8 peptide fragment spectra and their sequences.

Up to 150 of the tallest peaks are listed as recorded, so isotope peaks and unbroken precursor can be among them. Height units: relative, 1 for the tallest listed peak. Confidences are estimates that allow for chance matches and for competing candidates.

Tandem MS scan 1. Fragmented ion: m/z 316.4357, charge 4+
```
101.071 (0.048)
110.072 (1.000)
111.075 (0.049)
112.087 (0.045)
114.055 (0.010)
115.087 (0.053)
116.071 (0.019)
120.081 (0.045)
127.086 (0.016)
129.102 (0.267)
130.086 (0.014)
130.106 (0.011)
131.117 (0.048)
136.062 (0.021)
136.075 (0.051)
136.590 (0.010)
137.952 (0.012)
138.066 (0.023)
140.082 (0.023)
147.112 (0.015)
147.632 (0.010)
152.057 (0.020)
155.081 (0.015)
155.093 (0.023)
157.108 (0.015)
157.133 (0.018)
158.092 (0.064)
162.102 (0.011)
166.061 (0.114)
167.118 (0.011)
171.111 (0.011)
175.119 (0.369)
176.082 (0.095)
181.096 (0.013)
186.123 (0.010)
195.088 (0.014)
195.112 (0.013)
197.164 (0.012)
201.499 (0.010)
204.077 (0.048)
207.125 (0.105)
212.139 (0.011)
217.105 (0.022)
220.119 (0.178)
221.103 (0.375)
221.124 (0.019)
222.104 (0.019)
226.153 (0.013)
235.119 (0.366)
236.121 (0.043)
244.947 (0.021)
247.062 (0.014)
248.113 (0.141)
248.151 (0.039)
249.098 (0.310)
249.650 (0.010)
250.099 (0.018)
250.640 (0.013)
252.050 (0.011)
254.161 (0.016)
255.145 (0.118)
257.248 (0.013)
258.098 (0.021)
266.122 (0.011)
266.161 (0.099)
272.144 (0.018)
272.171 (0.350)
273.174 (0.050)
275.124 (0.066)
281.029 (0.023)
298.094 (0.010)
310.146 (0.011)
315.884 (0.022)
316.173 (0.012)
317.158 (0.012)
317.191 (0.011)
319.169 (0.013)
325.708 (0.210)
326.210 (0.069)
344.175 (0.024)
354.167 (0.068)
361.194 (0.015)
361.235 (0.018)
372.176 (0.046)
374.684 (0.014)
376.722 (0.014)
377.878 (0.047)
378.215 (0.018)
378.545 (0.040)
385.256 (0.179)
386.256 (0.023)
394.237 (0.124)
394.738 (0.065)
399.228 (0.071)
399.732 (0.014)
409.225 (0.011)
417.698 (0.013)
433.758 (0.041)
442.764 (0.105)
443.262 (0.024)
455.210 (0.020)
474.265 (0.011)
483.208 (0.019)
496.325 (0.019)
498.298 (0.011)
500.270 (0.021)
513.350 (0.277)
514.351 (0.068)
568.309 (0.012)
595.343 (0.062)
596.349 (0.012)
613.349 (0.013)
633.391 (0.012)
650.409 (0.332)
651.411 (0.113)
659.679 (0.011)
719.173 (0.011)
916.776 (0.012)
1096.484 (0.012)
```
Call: LQHPHHKLPR (confidence 99%)
Peak annotations:
- Q immonium, 101.071
- H immonium, 110.072
- H immonium isotope, 111.075
- R-NH3 immonium, 112.087
- y2^2, 136.590
- y1-H2O, 157.108
- y1-NH3, 158.092
- y1, 175.119
- int(HP-CO), 207.125
- int(HP), 235.119
- int(HP) isotope, 236.121
- y2-H2O, 254.161
- y2-NH3, 255.145
- int(QH), 266.122
- int(HK), 266.161
- y2, 272.171
- y2 isotope, 273.174
- int(HH), 275.124
- y5^2, 325.708
- y5^2 isotope, 326.210
- b3-H2O, 361.194
- int(HPH), 372.176
- y3, 385.256
- y3 isotope, 386.256
- y6^2, 394.237
- y6^2 isotope, 394.738
- y7^2, 442.764
- y7^2 isotope, 443.262
- y4-NH3, 496.325
- int(PHHK), 500.270
- y4, 513.350
- y4 isotope, 514.351
- y5, 650.409
- y5 isotope, 651.411

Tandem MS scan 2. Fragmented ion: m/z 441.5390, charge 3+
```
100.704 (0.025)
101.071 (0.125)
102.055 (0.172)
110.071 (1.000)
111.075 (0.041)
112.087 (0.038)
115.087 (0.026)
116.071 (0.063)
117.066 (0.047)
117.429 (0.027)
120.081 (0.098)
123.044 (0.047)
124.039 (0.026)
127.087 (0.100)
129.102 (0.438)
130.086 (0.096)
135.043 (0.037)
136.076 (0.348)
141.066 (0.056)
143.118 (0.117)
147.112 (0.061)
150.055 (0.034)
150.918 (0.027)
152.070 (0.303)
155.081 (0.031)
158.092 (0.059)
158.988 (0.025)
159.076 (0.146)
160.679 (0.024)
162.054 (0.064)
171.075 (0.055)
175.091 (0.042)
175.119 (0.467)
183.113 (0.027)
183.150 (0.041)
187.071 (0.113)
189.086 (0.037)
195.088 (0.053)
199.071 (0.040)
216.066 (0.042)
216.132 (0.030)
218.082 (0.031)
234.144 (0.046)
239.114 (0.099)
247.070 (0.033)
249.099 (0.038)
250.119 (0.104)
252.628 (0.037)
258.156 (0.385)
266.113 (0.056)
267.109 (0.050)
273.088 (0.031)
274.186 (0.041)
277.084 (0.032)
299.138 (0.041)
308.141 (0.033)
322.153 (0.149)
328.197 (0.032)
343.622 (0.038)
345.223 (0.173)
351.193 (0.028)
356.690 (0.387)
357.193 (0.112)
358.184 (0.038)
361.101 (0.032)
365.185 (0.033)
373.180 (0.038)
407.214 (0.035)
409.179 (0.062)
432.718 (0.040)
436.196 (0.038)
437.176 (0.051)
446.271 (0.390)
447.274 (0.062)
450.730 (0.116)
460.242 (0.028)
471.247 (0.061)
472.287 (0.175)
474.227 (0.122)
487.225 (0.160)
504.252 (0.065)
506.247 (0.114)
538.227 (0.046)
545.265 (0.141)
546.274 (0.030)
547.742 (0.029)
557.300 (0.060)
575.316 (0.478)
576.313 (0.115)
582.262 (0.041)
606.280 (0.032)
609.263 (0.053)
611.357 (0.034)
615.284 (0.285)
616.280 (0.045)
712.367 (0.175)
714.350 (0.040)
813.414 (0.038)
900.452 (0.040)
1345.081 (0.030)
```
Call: SRNEQVATDM[Oxidation]R (confidence 90%)
Peak annotations:
- Q immonium, 101.071
- E immonium, 102.055
- R-NH3 immonium, 112.087
- y1-NH3, 158.092
- y1, 175.119
- y2-CH4SO, 258.156
- b5-H2O^2, 299.138
- b5^2, 308.141
- y2, 322.153
- b3, 358.184
- y3-CH4SO, 373.180
- y3, 437.176
- y4-CH4SO, 474.227
- b4, 487.225
- y4, 538.227
- y5-CH4SO, 545.265
- y5, 609.263
- b5, 615.284
- b6, 714.350

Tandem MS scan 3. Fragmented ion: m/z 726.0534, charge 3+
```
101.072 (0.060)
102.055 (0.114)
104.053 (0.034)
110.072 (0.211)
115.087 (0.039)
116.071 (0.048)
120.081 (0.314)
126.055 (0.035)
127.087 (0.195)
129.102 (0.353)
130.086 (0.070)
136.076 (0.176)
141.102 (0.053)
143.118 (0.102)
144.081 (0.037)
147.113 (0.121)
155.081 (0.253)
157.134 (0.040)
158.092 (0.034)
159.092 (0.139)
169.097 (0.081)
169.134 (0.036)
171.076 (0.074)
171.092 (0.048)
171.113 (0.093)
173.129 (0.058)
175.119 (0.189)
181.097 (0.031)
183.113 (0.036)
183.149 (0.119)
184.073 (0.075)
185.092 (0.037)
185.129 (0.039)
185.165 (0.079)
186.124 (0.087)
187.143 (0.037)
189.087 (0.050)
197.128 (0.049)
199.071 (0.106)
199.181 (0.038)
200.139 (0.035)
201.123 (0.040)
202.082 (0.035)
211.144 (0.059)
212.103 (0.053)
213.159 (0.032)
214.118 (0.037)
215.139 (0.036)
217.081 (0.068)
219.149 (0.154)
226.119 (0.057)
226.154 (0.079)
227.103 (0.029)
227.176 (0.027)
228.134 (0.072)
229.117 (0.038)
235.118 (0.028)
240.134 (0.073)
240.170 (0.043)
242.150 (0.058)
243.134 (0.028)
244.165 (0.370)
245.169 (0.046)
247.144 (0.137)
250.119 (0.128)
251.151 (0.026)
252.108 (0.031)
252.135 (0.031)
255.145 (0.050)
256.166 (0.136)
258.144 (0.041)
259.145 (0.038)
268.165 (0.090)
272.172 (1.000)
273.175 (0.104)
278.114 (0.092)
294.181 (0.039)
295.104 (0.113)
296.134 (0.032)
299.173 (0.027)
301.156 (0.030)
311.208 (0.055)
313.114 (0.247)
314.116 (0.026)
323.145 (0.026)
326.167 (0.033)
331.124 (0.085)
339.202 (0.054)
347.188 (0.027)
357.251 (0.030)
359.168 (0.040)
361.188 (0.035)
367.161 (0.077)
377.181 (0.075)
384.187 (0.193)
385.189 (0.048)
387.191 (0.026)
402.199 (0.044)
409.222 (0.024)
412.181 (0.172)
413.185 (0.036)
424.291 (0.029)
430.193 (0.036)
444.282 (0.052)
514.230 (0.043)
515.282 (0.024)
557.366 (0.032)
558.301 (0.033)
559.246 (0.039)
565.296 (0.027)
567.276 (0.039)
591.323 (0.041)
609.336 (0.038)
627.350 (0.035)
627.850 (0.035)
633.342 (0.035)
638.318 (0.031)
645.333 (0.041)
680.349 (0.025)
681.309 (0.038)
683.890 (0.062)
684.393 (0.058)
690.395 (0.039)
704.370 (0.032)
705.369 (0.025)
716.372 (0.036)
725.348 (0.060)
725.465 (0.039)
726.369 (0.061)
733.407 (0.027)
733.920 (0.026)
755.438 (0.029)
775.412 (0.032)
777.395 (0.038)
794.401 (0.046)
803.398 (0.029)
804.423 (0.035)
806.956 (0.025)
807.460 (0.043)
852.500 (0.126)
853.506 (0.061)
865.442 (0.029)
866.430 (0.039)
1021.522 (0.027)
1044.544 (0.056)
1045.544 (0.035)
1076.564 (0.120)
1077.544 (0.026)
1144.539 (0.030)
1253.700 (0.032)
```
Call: GPLALMNIHNAPATAAVFDPR (confidence 90%)
Peak annotations:
- M immonium, 104.053
- H immonium, 110.072
- F immonium, 120.081
- a2, 127.087
- b2, 155.081
- y1-NH3, 158.092
- y1, 175.119
- int(APA), 240.134
- a3, 240.170
- int(AAV), 242.150
- y2-NH3, 255.145
- b3, 268.165
- y2, 272.172
- y2 isotope, 273.175
- a4, 311.208
- int(HNA), 323.145
- b4, 339.202
- b7-NH3, 680.349
- y6, 704.370
- y6 isotope, 705.369
- y7, 775.412
- y10, 1044.544
- y10 isotope, 1045.544

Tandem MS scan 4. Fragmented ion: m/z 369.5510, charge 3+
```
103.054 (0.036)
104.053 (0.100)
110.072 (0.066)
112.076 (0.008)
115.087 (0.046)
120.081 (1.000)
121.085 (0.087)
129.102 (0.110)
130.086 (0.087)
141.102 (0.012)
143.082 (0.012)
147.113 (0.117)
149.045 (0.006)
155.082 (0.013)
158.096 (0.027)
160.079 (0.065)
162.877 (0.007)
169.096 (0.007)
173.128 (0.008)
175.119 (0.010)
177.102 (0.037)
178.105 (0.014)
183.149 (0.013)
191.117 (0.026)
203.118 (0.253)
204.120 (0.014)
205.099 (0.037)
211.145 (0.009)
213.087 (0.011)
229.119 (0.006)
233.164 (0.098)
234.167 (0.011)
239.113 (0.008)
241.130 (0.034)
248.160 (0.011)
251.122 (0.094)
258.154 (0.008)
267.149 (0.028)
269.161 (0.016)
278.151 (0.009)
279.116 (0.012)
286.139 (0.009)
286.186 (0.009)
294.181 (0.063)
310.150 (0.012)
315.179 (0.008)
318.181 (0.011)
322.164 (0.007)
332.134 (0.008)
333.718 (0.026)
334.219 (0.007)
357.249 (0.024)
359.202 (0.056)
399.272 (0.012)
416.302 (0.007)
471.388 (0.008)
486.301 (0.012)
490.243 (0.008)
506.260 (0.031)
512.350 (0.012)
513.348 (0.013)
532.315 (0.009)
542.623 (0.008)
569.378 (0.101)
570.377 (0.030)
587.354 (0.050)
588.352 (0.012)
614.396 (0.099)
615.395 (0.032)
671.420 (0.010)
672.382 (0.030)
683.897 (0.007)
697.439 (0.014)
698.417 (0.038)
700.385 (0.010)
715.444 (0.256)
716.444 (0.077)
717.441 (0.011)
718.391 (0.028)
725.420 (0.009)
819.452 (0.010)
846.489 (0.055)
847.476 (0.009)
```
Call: LFMTTRPLK (confidence 99%)
Peak annotations:
- M immonium, 104.053
- F immonium, 120.081
- F immonium isotope, 121.085
- y1-H2O, 129.102
- y1-NH3, 130.086
- y1, 147.113
- int(PL-CO), 183.149
- int(PL), 211.145
- a2, 233.164
- a2 isotope, 234.167
- int(FM-CO), 251.122
- int(TR), 258.154
- int(FM), 279.116
- y3, 357.249
- int(TTR), 359.202
- int(MTTR), 490.243
- y4, 513.348
- y5, 614.396
- y5 isotope, 615.395
- y6-H2O, 697.439
- y6-NH3, 698.417
- y6, 715.444
- y6 isotope, 716.444
- y6 2nd isotope, 717.441
- y7, 846.489

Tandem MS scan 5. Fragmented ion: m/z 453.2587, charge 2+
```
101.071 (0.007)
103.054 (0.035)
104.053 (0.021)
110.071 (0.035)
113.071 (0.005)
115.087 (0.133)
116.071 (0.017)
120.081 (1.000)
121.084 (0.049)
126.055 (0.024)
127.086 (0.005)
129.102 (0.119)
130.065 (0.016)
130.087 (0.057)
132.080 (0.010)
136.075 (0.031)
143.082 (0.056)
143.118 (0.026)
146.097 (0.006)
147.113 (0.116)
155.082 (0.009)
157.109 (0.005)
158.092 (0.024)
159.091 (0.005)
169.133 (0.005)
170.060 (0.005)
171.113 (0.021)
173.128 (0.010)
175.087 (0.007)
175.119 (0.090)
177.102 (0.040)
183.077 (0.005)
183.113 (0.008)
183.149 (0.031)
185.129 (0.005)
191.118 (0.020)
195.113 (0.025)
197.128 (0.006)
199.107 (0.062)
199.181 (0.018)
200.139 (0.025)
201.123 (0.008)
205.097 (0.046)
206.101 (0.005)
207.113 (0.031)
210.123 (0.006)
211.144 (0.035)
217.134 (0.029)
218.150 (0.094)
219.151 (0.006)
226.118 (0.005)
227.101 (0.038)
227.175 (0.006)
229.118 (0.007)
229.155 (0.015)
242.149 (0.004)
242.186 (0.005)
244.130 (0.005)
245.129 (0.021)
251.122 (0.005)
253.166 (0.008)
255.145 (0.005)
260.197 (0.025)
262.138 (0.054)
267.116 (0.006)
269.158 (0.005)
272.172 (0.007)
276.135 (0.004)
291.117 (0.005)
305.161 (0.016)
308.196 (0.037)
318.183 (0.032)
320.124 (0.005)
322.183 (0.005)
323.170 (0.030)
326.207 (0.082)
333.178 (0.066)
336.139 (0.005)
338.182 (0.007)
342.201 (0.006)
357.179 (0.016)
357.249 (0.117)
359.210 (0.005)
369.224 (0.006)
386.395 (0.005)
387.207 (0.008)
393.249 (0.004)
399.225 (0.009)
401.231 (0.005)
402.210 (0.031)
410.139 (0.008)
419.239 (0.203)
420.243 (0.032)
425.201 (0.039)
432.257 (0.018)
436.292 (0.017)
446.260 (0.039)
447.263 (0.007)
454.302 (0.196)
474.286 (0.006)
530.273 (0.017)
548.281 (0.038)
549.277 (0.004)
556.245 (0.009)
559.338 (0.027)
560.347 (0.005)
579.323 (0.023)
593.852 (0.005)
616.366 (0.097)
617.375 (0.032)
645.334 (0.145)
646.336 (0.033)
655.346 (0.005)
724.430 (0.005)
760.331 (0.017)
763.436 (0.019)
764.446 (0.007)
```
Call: AAFGLIDAK (confidence 99%)
Peak annotations:
- a2, 115.087
- F immonium, 120.081
- F immonium isotope, 121.084
- y1-H2O, 129.102
- y1-NH3, 130.087
- b2, 143.082
- int(GL-CO), 143.118
- y1, 147.113
- int(GL), 171.113
- int(FG-CO), 177.102
- int(LI-CO), 199.181
- y2-H2O, 200.139
- y2-NH3, 201.123
- int(FG), 205.097
- int(FG) isotope, 206.101
- y2, 218.150
- y2 isotope, 219.151
- int(LI), 227.175
- int(ID), 229.118
- int(AFG), 276.135
- int(FGL), 318.183
- y3, 333.178
- int(LID), 342.201
- int(GLID), 399.225
- y4, 446.260
- y4 isotope, 447.263
- y5, 559.338
- y6, 616.366
- y6 isotope, 617.375
- y7, 763.436
- y7 isotope, 764.446

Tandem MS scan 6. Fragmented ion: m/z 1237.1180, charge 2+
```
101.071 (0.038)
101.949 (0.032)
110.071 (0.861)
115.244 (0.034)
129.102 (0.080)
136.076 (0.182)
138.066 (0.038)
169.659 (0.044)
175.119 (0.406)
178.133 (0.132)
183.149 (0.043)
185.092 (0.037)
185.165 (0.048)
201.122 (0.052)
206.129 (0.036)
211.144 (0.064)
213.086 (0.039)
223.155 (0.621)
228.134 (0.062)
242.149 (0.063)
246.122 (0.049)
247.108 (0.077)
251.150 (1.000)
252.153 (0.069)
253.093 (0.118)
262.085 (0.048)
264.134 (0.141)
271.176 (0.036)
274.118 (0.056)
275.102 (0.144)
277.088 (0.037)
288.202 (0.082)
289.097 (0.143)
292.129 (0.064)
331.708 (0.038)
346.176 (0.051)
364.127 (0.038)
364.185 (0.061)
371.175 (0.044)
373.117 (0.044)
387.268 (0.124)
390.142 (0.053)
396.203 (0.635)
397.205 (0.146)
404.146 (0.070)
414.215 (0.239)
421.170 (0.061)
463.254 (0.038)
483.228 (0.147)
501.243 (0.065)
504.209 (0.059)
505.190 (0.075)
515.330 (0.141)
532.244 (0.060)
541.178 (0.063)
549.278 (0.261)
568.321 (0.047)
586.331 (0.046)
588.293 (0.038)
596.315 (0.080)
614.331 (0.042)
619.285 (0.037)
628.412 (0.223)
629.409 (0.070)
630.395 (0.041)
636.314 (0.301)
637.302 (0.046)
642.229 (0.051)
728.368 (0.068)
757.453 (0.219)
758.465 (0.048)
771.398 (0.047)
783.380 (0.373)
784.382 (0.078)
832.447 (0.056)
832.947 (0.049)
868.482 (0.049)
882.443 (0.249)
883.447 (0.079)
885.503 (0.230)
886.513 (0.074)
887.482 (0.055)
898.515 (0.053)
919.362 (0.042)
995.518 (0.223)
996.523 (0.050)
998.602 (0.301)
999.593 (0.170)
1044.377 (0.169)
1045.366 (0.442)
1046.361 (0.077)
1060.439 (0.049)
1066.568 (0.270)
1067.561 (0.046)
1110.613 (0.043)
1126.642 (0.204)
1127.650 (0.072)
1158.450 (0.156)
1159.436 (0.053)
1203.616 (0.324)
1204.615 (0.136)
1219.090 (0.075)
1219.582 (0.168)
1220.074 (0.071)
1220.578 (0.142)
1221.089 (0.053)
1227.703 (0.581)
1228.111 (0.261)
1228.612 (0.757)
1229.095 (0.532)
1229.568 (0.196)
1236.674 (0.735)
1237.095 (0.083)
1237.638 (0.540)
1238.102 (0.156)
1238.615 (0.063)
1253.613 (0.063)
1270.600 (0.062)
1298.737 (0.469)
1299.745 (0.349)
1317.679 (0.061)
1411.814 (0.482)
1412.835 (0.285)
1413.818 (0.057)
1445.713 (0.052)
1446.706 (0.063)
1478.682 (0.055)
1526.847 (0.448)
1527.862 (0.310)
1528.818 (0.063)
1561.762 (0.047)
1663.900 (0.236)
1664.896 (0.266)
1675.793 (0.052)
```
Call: QYETC[Carbamidomethyl]QHDLATQLQELQVIR (confidence 99%)
Peak annotations:
- a1, 101.071
- H immonium, 110.071
- Y immonium, 136.076
- y1, 175.119
- int(QV), 228.134
- int(QL), 242.149
- int(HD), 253.093
- int(TC[Carbamidomethyl]), 262.085
- a2, 264.134
- y2-NH3, 271.176
- b2-H2O, 274.118
- b2-NH3, 275.102
- y2, 288.202
- int(C[Carbamidomethyl]Q), 289.097
- b2, 292.129
- y3, 387.268
- int(TC[Carbamidomethyl]Q), 390.142
- b3-NH3, 404.146
- b3, 421.170
- b4-H2O, 504.209
- b4-NH3, 505.190
- y4, 515.330
- int(C[Carbamidomethyl]QHD), 541.178
- y5, 628.412
- y6, 757.453
- y14^2, 832.447
- y14^2 isotope, 832.947
- y7-NH3, 868.482
- y7, 885.503
- y7 isotope, 886.513
- y15-H2O^2, 887.482
- y8, 998.602
- b8-H2O, 1044.377
- b8-NH3, 1045.366
- b8-NH3 isotope, 1046.361
- y9, 1126.642
- y9 isotope, 1127.650
- b9-NH3, 1158.450
- y10, 1227.703
- parent-H2O^2, 1228.111
- parent-NH3^2, 1228.612
- y11, 1298.737
- y11 isotope, 1299.745
- y12, 1411.814
- y13, 1526.847
- y13 isotope, 1527.862
- y14, 1663.900
- y14 isotope, 1664.896

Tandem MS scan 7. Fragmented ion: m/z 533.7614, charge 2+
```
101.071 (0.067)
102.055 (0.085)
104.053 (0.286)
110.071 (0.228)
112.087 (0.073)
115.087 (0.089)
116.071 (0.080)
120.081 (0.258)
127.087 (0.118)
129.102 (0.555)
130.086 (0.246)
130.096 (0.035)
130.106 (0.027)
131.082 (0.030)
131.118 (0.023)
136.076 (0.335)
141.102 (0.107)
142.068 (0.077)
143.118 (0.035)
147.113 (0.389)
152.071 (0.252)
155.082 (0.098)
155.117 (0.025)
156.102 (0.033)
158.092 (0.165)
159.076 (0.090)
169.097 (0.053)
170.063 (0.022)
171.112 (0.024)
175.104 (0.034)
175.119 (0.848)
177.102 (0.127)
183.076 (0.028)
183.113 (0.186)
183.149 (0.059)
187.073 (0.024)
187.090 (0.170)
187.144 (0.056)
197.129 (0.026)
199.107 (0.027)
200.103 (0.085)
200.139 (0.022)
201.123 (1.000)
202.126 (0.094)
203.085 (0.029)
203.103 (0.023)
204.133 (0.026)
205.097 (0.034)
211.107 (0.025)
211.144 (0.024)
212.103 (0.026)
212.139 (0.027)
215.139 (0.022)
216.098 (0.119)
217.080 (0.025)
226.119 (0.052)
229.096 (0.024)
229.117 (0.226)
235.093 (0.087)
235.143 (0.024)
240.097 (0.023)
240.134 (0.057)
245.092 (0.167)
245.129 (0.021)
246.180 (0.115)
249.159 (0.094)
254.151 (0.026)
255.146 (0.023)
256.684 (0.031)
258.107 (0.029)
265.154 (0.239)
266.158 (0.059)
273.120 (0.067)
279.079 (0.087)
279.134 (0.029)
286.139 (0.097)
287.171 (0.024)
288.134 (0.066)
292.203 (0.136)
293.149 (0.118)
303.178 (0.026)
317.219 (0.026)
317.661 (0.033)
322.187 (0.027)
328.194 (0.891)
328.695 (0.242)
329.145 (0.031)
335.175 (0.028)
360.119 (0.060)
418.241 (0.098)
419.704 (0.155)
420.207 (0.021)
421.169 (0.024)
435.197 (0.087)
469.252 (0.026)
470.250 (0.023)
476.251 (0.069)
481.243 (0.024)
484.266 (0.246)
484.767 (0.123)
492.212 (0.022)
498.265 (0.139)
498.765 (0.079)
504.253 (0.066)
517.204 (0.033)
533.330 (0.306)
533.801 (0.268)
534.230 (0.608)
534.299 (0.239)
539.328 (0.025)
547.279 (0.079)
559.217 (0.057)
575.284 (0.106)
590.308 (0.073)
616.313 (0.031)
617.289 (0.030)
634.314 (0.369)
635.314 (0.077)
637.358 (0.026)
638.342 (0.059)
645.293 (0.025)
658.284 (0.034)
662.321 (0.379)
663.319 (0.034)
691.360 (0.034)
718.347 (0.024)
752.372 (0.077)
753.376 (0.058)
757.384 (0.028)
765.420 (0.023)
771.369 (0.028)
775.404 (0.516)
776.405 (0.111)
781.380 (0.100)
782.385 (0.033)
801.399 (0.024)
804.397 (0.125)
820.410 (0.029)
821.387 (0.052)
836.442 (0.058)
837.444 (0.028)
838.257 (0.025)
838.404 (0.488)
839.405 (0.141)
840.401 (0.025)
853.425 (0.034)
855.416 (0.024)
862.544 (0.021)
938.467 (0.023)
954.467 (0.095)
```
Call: DLGFSEKDR (confidence 99%)
Peak annotations:
- E immonium, 102.055
- R-NH3 immonium, 112.087
- F immonium, 120.081
- y1-NH3, 158.092
- y1, 175.119
- a2, 201.123
- a2 isotope, 202.126
- b2-H2O, 211.107
- b2, 229.117
- y2-NH3, 273.120
- b3, 286.139
- y5^2, 317.661
- y3, 418.241
- y7^2, 419.704
- y7^2 isotope, 420.207
- int(GFSE), 421.169
- y8^2, 476.251
- y4, 547.279
- y5-H2O, 616.313
- y5-NH3, 617.289
- y5, 634.314
- y5 isotope, 635.314
- y6, 781.380
- y6 isotope, 782.385
- y7-NH3, 821.387
- y7, 838.404
- y7 isotope, 839.405
- y7 2nd isotope, 840.401

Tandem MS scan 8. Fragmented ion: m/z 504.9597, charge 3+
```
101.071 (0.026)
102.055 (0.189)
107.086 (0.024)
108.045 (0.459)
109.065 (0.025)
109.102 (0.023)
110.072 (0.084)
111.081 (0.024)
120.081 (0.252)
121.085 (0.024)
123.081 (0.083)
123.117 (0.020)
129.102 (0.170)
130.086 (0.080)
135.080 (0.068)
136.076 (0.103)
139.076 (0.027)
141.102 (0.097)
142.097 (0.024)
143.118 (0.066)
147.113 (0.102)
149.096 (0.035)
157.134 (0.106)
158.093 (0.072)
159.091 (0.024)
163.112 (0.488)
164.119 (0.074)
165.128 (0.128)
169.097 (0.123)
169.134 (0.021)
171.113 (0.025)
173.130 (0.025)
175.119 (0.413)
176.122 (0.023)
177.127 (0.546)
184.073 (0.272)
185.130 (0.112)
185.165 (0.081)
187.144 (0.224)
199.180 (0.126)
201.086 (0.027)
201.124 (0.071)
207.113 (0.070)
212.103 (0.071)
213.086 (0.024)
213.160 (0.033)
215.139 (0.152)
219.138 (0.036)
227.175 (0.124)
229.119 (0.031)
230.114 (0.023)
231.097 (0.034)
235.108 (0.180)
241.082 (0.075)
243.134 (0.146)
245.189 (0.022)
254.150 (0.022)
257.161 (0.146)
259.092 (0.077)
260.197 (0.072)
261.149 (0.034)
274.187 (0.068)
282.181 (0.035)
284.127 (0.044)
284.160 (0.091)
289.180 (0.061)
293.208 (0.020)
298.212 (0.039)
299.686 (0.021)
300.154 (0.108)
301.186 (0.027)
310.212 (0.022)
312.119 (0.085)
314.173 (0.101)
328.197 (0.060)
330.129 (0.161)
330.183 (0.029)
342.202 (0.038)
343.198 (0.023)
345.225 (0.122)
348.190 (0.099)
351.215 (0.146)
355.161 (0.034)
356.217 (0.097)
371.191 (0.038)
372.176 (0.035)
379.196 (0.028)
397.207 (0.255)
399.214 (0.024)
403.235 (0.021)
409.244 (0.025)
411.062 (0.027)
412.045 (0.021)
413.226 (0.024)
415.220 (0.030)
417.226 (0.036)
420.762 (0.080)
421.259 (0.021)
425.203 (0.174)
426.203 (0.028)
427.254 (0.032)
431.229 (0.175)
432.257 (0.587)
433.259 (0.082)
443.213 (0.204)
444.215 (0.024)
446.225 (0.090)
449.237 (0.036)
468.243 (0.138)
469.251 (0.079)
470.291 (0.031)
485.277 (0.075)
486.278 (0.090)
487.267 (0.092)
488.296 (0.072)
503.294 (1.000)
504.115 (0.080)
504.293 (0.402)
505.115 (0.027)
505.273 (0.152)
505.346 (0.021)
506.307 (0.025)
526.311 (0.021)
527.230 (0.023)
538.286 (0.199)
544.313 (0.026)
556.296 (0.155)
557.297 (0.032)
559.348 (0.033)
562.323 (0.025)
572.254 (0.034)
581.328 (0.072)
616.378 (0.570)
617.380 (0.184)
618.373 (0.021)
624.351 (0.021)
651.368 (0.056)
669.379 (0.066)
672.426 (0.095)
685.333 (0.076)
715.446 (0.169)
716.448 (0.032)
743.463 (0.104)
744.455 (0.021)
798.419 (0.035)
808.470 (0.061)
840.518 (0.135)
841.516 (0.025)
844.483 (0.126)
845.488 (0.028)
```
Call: EEAILLEVLASAVR (confidence 99%)
Peak annotations:
- a1, 102.055
- y1-NH3, 158.093
- y1, 175.119
- y1 isotope, 176.122
- int(ASA-H2O), 212.103
- int(ASA), 230.114
- a2, 231.097
- b2-H2O, 241.082
- y2-NH3, 257.161
- b2, 259.092
- y2, 274.187
- int(AIL), 298.212
- y6-H2O^2, 299.686
- b3-H2O, 312.119
- int(EAI), 314.173
- y3-NH3, 328.197
- b3, 330.129
- int(LEV), 342.202
- int(LASA), 343.198
- y3, 345.225
- int(LLE), 356.217
- a4, 415.220
- b4-H2O, 425.203
- b4-H2O isotope, 426.203
- int(EAIL), 427.254
- y4, 432.257
- y4 isotope, 433.259
- b4, 443.213
- b4 isotope, 444.215
- y5-H2O, 485.277
- y5, 503.294
- y5 isotope, 504.293
- b5-H2O, 538.286
- b5, 556.296
- b5 isotope, 557.297
- y6, 616.378
- y6 isotope, 617.380
- b6-H2O, 651.368
- b6, 669.379
- y7, 715.446
- y7 isotope, 716.448
- b7, 798.419
- y8, 844.483
- y8 isotope, 845.488

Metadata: The sample was sourced from Neurospora crassa. The sample was digested using trypsin. Measured on Q Exactive.